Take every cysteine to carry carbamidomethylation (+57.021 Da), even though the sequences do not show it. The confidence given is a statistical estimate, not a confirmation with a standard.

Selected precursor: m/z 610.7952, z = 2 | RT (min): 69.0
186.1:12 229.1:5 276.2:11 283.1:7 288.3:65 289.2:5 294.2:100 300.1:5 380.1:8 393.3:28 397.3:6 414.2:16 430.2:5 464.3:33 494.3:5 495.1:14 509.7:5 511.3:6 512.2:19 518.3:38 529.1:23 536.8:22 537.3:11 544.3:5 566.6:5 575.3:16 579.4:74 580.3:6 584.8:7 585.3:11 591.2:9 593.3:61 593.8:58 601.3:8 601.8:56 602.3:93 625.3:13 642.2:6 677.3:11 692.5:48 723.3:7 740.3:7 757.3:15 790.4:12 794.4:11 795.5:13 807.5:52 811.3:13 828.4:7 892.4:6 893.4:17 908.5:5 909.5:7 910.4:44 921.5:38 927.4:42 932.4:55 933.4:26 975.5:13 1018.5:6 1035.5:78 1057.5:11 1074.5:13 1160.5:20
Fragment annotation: 186.1 -> b2; 276.2 -> y2-H2O; 283.1 -> b3-NH3; 294.2 -> y2; 300.1 -> b3; 393.3 -> y3; 397.3 -> b4-NH3; 414.2 -> b4; 464.3 -> y4; 511.3 -> b5-H2O; 512.2 -> b5-NH3; 518.3 -> y9²⁺; 529.1 -> b5; 575.3 -> y10²⁺; 579.4 -> y5; 580.3 -> y5 iso1; 602.3 -> precursor-H2O²⁺; 625.3 -> b6-NH3; 642.2 -> b6; 692.5 -> y6; 740.3 -> b7-NH3; 757.3 -> b7; 790.4 -> y7-NH3; 807.5 -> y7; 811.3 -> b8-NH3; 828.4 -> b8; 909.5 -> b9-H2O; 910.4 -> b9-NH3; 921.5 -> y8; 927.4 -> b9; 1018.5 -> y9-NH3; 1035.5 -> y9; 1057.5 -> b10-NH3; 1074.5 -> b10
Candidates:
1. ANNNDLDAVFK - almost certain
Calculated monoisotopic mass: 1219.5833 Da
Mass error: -6.1 ppm
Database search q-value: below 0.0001
Protein match: Acetyl-CoA carboxylase (AB1Y20_014521, A0AB34IBJ9)
Residues: 980-990
Species: Prymnesium parvum
Observed mass: 1219.576 Da
Residues the ladder does not order: none

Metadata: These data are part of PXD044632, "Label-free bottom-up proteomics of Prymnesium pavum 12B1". This one is from Prymnesium parvum. Recorded for this sample: strain: 12B1; material: lyophilized cell pellet; extract: tryptic peptides (urea/SDS lysate). The proteins had been digested by trypsin. Fragmentation by CID; spectra measured on Orbitrap Fusion. MS2 resolution: low (0.5 m/z tolerance).